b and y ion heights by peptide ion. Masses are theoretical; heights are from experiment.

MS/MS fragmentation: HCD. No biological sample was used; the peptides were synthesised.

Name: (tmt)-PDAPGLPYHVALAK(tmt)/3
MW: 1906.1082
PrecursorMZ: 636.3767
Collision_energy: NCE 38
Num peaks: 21
376.276 49 y1
434.284 14 y6^2
442.250 44 b2
447.313 65 y2
513.287 32 b3
560.397 41 y3
564.342 3 y8^2
589.314 28 b9^2
610.340 2 b4
631.434 100 y4
638.848 8 b10^2
667.361 37 b5
674.367 6 b11^2
697.922 2 y11^2
730.502 38 y5
780.445 66 b6
867.561 6 y6
877.498 4 b7
1030.625 2 y7
1040.561 38 b8
1127.677 2 y8

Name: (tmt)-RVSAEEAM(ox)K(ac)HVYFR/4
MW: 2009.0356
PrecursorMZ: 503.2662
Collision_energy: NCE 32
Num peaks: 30
175.119 19 y1
193.639 3 b1^2
286.690 2 b3^2
292.663 1 y4^2
322.187 12 y2
361.193 36 y5^2
386.729 11 b5^2
430.562 2 b9^3
446.245 29 y6^2
451.251 30 b6^2
476.249 56 b10^3
485.251 100 y3
486.769 43 b7^2
509.271 21 b11^3
519.763 3 y7^2
555.282 4 y8^2
560.287 20 b8^2
563.626 7 b12^3
584.319 86 y4
612.649 2 b13^3
619.803 3 y9^2
645.340 21 b9^2
684.324 2 y10^2
713.869 4 b10^2
719.843 1 y11^2
721.378 30 y5
891.484 4 y6
901.494 1 b6
972.531 2 b7
1119.567 1 b8

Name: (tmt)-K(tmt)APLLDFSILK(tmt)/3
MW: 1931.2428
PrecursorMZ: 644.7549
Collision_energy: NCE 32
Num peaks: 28
294.218 3 b1^2
329.736 11 b2^2
376.276 25 y1
378.263 2 b3^2
434.805 27 b4^2
489.360 43 y2
491.347 27 b5^2
548.860 100 b6^2
587.428 3 b1
602.444 17 y3
622.394 32 b7^2
637.900 1 y9^2
658.465 4 b2
665.910 48 b8^2
689.476 28 y4
722.452 17 b9^2
778.994 9 b10^2
836.544 28 y5
868.602 3 b4
951.571 17 y6
981.686 3 b5
1064.655 7 y7
1096.713 5 b6
1177.739 1 y8
1274.792 5 y9
1330.813 2 b8
1345.829 2 y10
1443.898 1 b9

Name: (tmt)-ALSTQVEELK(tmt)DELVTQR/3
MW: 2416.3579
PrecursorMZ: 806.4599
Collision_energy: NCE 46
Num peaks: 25
175.119 61 y1
301.207 100 b1
303.178 13 y2
404.225 15 y3
414.291 50 b2
501.323 42 b3
503.294 11 y4
602.371 24 b4
609.356 2 y8^2
616.378 25 y5
665.898 3 y9^2
730.430 50 b5
745.420 54 y6
779.466 2 b10^2
829.498 16 b6
836.980 12 b11^2
860.447 13 y7
901.501 6 b12^2
958.043 1 b13^2
958.541 13 b7
1087.583 12 b8
1200.667 5 b9
1217.705 4 y8
1330.789 2 y9
1588.874 2 y11

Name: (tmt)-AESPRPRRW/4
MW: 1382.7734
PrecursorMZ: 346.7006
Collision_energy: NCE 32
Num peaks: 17
205.097 2 y1
289.840 9 y6^3
301.207 95 b1
307.680 18 y4^2
318.851 32 y7^3
341.868 2 b7^3
361.198 5 y2
361.865 3 y8^3
385.722 4 b5^2
393.902 5 b8^3
430.250 100 b2
434.257 7 y6^2
477.773 7 y7^2
512.298 8 b7^2
517.282 19 b3
542.294 19 y8^2
614.352 3 y4

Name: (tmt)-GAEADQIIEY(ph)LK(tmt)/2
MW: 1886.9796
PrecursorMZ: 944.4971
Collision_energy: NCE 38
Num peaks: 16
287.192 26 b1
358.229 18 b2
376.276 100 y1
487.271 41 b3
489.360 30 y2
558.308 16 b4
673.335 100 b5
732.389 21 y3
801.394 72 b6
861.432 16 y4
914.478 60 b7
974.516 34 y5
1027.562 30 b8
1087.600 7 y6
1156.605 26 b9
1399.634 10 b10

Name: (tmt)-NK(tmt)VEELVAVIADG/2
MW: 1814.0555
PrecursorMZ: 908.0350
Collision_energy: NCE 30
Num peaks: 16
191.066 1 y2
262.103 2 y3
375.187 2 y4
474.256 1 y5
586.358 17 b6^2
635.892 35 b7^2
671.411 100 b8^2
720.945 78 b9^2
777.487 16 b10^2
813.006 5 b11^2
870.519 8 b12^2
1058.625 1 b5
1171.709 2 b6
1270.777 3 b7
1341.814 2 b8
1440.883 2 b9

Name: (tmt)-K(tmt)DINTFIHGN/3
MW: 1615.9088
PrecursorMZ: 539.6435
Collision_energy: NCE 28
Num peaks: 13
133.061 1 y1
190.082 7 y2
294.218 1 b1^2
327.141 24 y3
351.731 14 b2^2
408.273 2 b3^2
440.225 2 y4
465.295 3 b4^2
515.818 15 b5^2
589.353 55 b6^2
645.895 100 b7^2
714.424 7 b8^2
915.468 1 y8